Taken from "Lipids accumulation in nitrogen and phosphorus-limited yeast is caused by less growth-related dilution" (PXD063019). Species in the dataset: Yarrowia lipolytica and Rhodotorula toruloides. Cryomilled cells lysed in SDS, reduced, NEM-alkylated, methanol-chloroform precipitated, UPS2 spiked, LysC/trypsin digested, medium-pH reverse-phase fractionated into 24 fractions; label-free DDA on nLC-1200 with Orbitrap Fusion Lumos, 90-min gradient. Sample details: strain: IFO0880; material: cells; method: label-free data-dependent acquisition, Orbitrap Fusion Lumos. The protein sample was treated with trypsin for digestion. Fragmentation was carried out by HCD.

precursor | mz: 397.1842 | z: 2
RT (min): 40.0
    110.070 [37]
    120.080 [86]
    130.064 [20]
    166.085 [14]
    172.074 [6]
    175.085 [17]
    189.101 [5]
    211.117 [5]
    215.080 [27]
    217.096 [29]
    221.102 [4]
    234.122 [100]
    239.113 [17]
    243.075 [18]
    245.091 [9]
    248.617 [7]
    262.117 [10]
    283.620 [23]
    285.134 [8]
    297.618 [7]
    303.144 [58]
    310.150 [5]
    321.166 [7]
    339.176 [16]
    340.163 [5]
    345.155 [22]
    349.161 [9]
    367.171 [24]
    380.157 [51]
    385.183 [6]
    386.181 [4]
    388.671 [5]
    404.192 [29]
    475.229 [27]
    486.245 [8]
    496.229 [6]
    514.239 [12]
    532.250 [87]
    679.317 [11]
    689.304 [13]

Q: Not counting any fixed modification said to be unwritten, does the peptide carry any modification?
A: None.

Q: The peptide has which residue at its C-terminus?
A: Phenylalanine, F.

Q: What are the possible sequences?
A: NFGATHF
How sure: 0.99

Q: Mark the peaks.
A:
- y1, 166.085
- y2, 303.144
- y3, 404.192
- y4, 475.229
- y5, 532.250
- y6, 679.317
- y6++, 340.163
- b2, 262.117
- y2-H2O, 285.134
- y3-H2O, 386.181
- y5-H2O, 514.239
- b2-NH3, 245.091
- a2, 234.122
- p-NH3++, 388.671
- internal TH-CO, 211.117
- internal TH-H2O, 221.102
- internal TH, 239.113
- internal ATH, 310.150
- internal GATH, 367.171
- imm H, 110.070
- imm F, 120.080